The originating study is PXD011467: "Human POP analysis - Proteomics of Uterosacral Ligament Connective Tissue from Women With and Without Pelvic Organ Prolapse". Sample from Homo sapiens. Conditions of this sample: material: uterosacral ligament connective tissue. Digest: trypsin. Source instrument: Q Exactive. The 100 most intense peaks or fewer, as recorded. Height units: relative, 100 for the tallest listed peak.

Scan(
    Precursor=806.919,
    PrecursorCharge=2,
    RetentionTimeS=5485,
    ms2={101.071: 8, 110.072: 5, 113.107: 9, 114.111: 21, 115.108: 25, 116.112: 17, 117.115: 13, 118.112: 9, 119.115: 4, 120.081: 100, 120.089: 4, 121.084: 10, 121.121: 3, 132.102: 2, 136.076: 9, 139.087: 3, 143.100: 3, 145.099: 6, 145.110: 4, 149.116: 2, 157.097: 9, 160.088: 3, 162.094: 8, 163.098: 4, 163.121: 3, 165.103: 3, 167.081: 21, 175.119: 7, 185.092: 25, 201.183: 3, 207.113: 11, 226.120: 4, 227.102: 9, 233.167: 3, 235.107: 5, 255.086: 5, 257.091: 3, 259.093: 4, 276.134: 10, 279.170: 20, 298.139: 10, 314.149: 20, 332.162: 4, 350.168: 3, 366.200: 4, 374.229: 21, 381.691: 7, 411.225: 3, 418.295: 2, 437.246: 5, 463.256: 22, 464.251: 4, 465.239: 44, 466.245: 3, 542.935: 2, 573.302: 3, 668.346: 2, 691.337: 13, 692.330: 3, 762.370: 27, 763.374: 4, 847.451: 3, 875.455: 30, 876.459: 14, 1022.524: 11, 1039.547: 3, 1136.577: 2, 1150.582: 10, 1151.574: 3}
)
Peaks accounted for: 132.102: y1+ | 279.170: y2+ | 366.200: y3+ | 463.256: y4+ | 465.239: b1+ | 691.337: b3+ | 762.370: b4+ | 875.455: b5+ | 1022.524: b6+ | 1150.582: b7+ | 573.302: y5-H2O+ | 437.246: a1+ | 157.097: internal PS-CO | 167.081: internal PS-H2O | 185.092: internal PS | 207.113: internal SF-CO | 227.102: internal PE | 235.107: internal SF | 276.134: internal FQ | 298.139: internal PEA | 411.225: internal PEAI | 101.071: immonium Q | 113.107: reporter ion | 114.111: reporter ion | 115.108: reporter ion | 116.112: reporter ion | 117.115: reporter ion | 118.112: reporter ion | 119.115: reporter ion | 121.121: reporter ion | 466.245: b1+ M+1 | 763.374: b4+ M+1 | 876.459: b5+ M+1
Top candidate: [iTRAQ8plex]-C[Carbamidomethyl]PEAIFQPSFL - tentative, 50%; alternatively [iTRAQ8plex]-C[Carbamidomethyl]PEALFQPSFL - tentative, 50%